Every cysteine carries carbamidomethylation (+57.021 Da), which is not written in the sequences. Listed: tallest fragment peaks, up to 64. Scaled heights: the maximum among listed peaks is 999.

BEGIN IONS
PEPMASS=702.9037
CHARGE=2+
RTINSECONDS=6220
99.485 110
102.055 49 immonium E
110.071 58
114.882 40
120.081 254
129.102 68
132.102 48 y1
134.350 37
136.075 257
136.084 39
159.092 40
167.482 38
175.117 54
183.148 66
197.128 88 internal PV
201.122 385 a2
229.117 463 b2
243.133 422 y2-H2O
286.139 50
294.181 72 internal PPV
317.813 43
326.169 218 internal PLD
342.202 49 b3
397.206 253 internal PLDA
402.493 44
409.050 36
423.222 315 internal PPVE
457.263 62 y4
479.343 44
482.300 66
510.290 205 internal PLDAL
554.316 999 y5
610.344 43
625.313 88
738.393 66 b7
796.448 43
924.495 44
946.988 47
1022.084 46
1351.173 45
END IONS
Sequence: DLIPLDALPPVEL 99%
Modifications: none | Chemical formula: C66H109N13O20 | Calculated monoisotopic mass: 1403.7912 Da | Cleavages seen: 6 of 12 | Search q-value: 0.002 | Protein: Uncharacterized protein (PHATRDRAFT_42605, B7FNW7) | Position in protein: 129-141 | Neutral mass: 1403.793 Da | Residues whose order the peaks leave open: D1-L2, P4-A7, P10-E12

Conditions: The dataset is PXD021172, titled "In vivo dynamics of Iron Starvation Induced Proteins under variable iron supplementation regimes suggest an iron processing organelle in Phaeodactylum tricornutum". The sample originates from Phaeodactylum tricornutum. Recorded for this sample: material: cells. The peptides result from digestion with trypsin. Run on Q Exactive Plus.